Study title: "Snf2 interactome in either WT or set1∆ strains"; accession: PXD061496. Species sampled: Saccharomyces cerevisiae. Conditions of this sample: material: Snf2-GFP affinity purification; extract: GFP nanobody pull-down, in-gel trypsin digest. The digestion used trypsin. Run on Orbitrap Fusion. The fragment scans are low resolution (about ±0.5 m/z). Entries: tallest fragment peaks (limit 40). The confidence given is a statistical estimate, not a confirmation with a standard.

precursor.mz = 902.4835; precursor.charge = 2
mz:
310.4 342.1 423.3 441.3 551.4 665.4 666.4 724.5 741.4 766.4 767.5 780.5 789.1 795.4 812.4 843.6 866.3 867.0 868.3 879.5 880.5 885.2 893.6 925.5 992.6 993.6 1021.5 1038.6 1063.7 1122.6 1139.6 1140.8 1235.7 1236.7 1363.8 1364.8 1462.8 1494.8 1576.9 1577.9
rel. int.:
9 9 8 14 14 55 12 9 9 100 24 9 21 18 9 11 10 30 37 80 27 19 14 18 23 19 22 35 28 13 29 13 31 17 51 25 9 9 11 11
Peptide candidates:
1) NINVQD[Carbamidomethyl]ALLTNQLYK	leaning
Measured neutral mass: 1802.952 Da
Interpreted peaks:
| m/z | ion |
|---|---|
| 310.4 | y2 |
| 342.1 | b3 |
| 423.3 | y3 or b4-H2O |
| 441.3 | b4 |
| 551.4 | y4 or b5-H2O |
| 665.4 | y5 |
| 666.4 | y5+i |
| 724.5 | b6-NH3 |
| 741.4 | b6 |
| 766.4 | y6 |
| 767.5 | y6+i |
| 789.1 | y13²⁺ |
| 795.4 | b7-NH3 |
| 812.4 | b7 |
| 879.5 | y7 |
| 880.5 | y7+i |
| 893.6 | parent-H2O²⁺ |
| 925.5 | b8 |
| 992.6 | y8 |
| 1021.5 | b9-NH3 |
| 1038.6 | b9 |
| 1063.7 | y9 |
| 1122.6 | b10-NH3 |
| 1139.6 | b10 |
| 1235.7 | y10 |
| 1363.8 | y11 |
| 1364.8 | y11+i |
| 1462.8 | y12 |
| 1494.8 | b13 |
| 1576.9 | y13 |
| 1577.9 | y13+i |